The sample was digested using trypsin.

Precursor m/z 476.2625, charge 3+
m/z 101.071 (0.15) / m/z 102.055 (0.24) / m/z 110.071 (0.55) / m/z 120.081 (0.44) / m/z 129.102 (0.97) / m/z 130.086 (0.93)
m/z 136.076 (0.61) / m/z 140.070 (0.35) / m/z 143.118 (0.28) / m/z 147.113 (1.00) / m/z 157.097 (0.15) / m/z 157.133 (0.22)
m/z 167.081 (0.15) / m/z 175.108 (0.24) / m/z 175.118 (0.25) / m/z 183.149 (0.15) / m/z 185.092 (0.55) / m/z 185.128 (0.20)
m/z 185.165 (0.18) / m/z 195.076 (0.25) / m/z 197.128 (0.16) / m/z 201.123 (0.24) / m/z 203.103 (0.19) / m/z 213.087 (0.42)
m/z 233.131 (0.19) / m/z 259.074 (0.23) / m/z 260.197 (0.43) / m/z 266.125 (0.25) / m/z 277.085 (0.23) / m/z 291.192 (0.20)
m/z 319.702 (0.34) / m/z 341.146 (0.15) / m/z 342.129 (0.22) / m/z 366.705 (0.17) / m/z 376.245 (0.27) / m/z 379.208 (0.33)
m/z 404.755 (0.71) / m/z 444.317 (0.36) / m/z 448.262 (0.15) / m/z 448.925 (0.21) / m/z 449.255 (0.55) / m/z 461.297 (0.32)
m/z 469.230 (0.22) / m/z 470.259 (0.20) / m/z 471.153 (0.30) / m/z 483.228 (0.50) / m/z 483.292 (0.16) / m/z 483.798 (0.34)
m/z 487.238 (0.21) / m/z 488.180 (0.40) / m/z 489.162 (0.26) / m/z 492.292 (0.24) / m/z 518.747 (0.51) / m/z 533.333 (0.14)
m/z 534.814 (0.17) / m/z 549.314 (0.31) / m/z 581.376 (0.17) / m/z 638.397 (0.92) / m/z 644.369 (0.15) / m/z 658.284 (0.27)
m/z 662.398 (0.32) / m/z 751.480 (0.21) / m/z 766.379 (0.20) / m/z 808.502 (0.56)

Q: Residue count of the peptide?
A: Length: 13 residues.

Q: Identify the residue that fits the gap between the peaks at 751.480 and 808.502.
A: It works out to 57.022, which fits glycine (G) (residue mass 57.021).

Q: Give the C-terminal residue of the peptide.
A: Lysine [K].

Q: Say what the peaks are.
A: 147.11 = y1, 129.10 = y1-H2O, 130.09 = y1-NH3, 638.40 = y6, 404.76 = y8^2, 808.50 = y8, 110.07 = immonium H, 518.75 = b10-H2O^2, 483.23 = b9-H2O^2, 260.20 = y2, 213.09 = b2-NH3, 488.18 = b4-H2O, 444.32 = y4, 319.70 = y6^2, 379.21 = int. LGHA, 461.30 = y9^2, 376.25 = y7^2, 658.28 = b6-H2O, 489.16 = b4-NH3, 266.13 = int. GHA, 102.06 = immonium E, 259.07 = int. EM(ox)-H2O, 277.09 = int. EM(ox), 342.13 = b3-NH3, 157.13 = int. AI-CO, 751.48 = y7, 185.13 = int. AI, 470.26 = prec-H2O^3, 291.19 = y5^2, 534.81 = y10^2, 581.38 = y5, 341.15 = b3-H2O, 101.07 = a1

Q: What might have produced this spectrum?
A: QTEM(ox)LGLGHAILK
Probability correct: 99%
Competing matches: none in contention

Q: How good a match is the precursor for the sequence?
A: From the calculated m/z, 476.2623, an error of +0.5 ppm follows.

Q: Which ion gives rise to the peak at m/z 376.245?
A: The peak at m/z 376.245 belongs to y7^2, i.e. the last 7 residues (LGHAILK), charge 2+.